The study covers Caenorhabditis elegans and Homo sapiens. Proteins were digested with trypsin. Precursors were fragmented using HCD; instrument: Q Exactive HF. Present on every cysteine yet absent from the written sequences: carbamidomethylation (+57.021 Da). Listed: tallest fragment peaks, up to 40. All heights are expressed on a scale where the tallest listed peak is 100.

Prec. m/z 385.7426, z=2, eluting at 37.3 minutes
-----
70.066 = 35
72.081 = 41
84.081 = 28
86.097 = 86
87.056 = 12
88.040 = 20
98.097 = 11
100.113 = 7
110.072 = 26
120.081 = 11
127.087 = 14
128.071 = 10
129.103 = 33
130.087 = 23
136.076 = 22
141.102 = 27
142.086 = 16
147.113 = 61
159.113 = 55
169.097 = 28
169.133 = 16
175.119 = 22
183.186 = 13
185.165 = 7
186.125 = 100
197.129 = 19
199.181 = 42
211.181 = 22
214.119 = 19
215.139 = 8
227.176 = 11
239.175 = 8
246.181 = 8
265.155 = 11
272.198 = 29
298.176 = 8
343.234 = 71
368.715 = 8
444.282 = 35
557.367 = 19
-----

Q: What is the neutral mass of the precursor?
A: Mass (neutral) 769.471 Da, computed as (m/z − 1.00728) × 2.

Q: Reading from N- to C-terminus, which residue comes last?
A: Lysine (K)

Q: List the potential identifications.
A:
* NVITPVK (confident, 99%)

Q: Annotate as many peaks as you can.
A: 70.066 [imm P], 72.081 [imm V], 84.081 [imm K-17], 86.097 [imm L/I], 87.056 [a1], 129.103 [y1-18], 130.087 [y1-17], 147.113 [y1], 169.133 [internal PV-28], 186.125 [a2], 197.129 [internal PV], 214.119 [b2], 215.139 [internal IT], 246.181 [y2], 298.176 [internal TPV], 343.234 [y3], 444.282 [y4], 557.367 [y5]

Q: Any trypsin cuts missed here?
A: None present.

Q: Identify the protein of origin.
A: Pept_C1 domain-containing protein (CELE_R07E3.1, Q21810, Caenorhabditis elegans), residues 196 to 202.

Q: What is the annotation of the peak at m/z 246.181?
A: m/z 246.181 represents y2, namely the last 2 residues (VK), charge 1+.

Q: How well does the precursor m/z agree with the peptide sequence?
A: Against the calculated m/z of 385.7422, the error is +1.1 ppm.